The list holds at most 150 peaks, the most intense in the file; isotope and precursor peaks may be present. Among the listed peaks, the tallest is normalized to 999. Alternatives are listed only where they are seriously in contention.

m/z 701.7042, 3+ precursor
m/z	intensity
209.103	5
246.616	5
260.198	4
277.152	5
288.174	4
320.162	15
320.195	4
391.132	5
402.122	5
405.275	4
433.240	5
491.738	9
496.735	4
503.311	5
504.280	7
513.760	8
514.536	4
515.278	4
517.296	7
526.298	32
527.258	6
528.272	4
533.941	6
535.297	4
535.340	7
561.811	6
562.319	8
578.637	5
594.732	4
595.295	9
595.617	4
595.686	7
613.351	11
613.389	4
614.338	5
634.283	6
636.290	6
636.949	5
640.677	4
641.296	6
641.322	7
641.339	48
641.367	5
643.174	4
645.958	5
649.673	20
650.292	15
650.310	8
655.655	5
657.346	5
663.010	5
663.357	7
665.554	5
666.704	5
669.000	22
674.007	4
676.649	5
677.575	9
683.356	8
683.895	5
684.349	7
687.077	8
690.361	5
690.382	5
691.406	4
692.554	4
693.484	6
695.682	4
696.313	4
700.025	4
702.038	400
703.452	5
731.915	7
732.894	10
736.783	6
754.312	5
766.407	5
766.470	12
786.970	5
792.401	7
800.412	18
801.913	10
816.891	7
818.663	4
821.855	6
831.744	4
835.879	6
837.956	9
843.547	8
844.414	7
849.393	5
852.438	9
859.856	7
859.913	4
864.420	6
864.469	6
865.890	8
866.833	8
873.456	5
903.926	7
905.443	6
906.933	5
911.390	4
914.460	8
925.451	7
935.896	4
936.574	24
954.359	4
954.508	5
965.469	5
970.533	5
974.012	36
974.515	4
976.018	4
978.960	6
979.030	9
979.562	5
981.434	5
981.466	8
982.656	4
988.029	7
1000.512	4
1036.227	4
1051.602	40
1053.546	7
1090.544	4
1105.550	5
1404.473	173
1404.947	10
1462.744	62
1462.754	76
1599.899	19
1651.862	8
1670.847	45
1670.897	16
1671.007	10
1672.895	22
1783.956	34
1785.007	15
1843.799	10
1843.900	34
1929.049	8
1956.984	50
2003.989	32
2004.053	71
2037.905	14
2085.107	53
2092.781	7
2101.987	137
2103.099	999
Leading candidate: VGYIAHPNEADGLH(cam)AQLLK 0.65; or anything else 0.35
Observed mass: 2102.091 Da
Explained peaks: y2 260.198, b3 320.162, b4 433.240, b5 504.280, y9-H2O(2+) 517.296, y9(2+) 526.298, y10(2+) 561.811, a6 613.351, b6 641.339, y17(3+) 649.673, y12(2+) 683.356, y6 766.470, y14(2+) 800.412, b8 852.438, y8 936.574, y17(2+) 974.012, y17(2+) 13C 974.515, b9 981.466, y9 1051.602, y13 1462.754, y15 1670.847, y16 1783.956, b17 1843.900, b18 1956.984, y18 2004.053, prec 2103.099

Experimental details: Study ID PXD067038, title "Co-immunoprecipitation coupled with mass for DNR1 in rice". Origin (species): Oryza sativa. The sample: strain: Zhonghua 11; genotype: pAct::DNR1-Flag transgenic; treatment: anti-Flag co-immunoprecipitation of DNR1-Flag; extract: anti-Flag immunoprecipitate, gel band. The peptides come from proteins digested with trypsin. MS/MS on autoflex, fragmentation by CID.